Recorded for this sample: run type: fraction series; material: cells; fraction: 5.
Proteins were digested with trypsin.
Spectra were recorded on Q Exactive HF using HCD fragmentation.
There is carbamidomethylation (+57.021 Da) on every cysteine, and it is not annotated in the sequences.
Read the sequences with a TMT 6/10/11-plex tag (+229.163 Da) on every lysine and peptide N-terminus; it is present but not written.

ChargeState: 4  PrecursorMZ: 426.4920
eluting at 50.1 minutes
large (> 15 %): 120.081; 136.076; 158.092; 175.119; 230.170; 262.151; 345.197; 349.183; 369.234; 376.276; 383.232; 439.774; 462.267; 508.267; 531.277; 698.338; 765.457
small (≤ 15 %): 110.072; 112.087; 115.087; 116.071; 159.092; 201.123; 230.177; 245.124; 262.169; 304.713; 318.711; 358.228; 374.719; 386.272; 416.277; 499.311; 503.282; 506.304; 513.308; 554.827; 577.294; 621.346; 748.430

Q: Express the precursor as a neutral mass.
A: Neutral mass: 1701.939 Da; formula: (m/z − 1.00728) × 4.

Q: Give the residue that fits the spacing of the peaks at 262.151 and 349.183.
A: Observed difference: 87.032. Matching residue: serine (S). Residue mass: 87.032.

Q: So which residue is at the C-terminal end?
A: Arginine, i.e. R.

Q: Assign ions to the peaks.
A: y1 = 175.119; y2 = 262.151; y3 = 349.183; y4 = 462.267; y5 = 577.294; b1 = 386.272; b2^2 = 262.169; b3^2 = 318.711; b4 = 765.457; b4^2 = 383.232; b5^2 = 439.774; b6^2 = 513.308; b8^2 = 621.346; y1-NH3 = 158.092; y2-NH3 = 245.124; b2-NH3 = 506.304; b4-NH3 = 748.430; b4-NH3^2 = 374.719; b7-H2O^2 = 554.827; int LS = 201.123; immonium H = 110.072; immonium R-NH3 = 112.087; immonium F = 120.081; intact tag = 230.170

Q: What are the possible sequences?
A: RHIEIFTDLSSR
Estimated confidence: confident

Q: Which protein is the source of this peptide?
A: X-ray repair cross-complementing protein 5 (XRCC5, P13010), residues 130 to 141.

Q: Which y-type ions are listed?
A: y1, y2, y3, y4 and y5.

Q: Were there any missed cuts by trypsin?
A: The enzyme failed to cut after R1, giving a count of 1.

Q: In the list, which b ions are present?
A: b1, b2, b3, b4, b5, b6 and b8.